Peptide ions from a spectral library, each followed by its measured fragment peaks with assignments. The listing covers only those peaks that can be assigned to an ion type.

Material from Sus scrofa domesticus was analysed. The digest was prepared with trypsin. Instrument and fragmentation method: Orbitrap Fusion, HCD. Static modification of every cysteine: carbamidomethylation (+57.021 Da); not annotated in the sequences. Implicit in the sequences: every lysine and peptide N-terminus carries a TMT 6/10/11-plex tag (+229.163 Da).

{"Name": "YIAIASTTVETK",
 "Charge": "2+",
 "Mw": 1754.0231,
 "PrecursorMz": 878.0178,
 "peaks": {"136.075": [55, "imm Y"], "201.122": [35, "internal-TV"], "230.170": [1000, "tag ion"], "365.238": [199, "a1"], "376.276": [333, "y1"], "393.233": [454, "b1"], "477.323": [218, "y2"], "506.318": [299, "b2"], "549.360": [41, "a3"], "577.355": [525, "b3"], "606.365": [141, "y3"], "690.439": [267, "b4"], "705.432": [69, "y4"], "761.476": [128, "b5"], "806.482": [85, "y5"], "830.497": [26, "b6-H2O"], "848.506": [85, "b6"], "907.528": [67, "y6"], "931.543": [95, "b7-H2O"], "994.562": [143, "y7"], "1032.594": [47, "b8-H2O"], "1065.597": [208, "y8"], "1131.667": [33, "b9-H2O"], "1178.681": [46, "y9"], "1249.717": [75, "y10"], "1362.804": [75, "y11"]}}
Match confidence: 0.99